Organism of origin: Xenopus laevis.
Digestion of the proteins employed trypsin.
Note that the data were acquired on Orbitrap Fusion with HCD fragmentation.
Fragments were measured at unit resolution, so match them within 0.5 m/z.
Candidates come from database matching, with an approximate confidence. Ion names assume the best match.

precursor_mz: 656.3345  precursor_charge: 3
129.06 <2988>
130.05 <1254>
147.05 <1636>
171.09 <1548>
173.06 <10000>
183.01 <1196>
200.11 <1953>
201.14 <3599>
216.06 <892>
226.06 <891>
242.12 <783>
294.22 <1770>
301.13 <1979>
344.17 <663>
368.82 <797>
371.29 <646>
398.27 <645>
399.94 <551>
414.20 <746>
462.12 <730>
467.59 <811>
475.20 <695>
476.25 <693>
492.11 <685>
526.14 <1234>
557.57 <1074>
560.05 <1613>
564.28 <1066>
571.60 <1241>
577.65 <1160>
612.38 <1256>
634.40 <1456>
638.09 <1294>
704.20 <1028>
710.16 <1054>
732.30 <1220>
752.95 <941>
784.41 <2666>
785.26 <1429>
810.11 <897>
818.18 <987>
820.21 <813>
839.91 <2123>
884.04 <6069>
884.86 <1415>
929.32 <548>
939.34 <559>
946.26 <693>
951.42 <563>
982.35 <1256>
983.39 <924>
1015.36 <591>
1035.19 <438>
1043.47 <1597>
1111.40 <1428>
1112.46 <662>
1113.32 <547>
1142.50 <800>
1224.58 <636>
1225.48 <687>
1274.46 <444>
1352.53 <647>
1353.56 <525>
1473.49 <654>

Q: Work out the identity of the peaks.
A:
129.06 y1-H2O
147.05 y1
173.06 a2
183.01 b2-H2O
201.14 b2
294.22 y2
371.29 y9+++
492.11 y8++
638.09 b12++
784.41 y13++
884.04 y15++
982.35 y8
983.39 y8 isotope
1111.40 y9
1112.46 y9 isotope
1224.58 y10
1274.46 b12
1352.53 y11
1353.56 y11 isotope

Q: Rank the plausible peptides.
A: TVAQSQQLETSTQRDFK (0.99)